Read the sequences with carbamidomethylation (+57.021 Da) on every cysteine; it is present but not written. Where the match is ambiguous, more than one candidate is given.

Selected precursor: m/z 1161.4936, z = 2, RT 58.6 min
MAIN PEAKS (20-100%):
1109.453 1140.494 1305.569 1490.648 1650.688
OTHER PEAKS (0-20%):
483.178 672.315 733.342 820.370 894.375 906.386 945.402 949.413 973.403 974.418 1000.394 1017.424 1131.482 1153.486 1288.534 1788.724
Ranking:
- (+43.01)-GYIGTHCGQPVCESGCLNGGR | very weak, 35%
Neutral mass: 2320.973 Da
Annotated peaks:
y7	733.34
y8	820.37
y9	949.41
y10	1109.45
y12	1305.57
y14	1490.65
y15	1650.69
y16(2+)	894.38
y18(2+)	973.40
b6	672.32
b9	1017.42
y12-17	1288.53
b9-17	1000.39
int(HCGQ)	483.18

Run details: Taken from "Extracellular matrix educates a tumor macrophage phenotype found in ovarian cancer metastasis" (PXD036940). Species: Homo sapiens. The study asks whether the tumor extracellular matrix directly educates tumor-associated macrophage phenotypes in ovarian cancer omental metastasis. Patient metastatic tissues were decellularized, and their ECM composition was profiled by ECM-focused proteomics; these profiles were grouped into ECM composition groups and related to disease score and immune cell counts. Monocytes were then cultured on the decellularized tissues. Conditions of this sample: clinical group: ovarian cancer metastasis; extract: ECM enrichment, urea solubilization, trypsin digest. Digestion protease: trypsin. Mass spectrometer used: Q Exactive.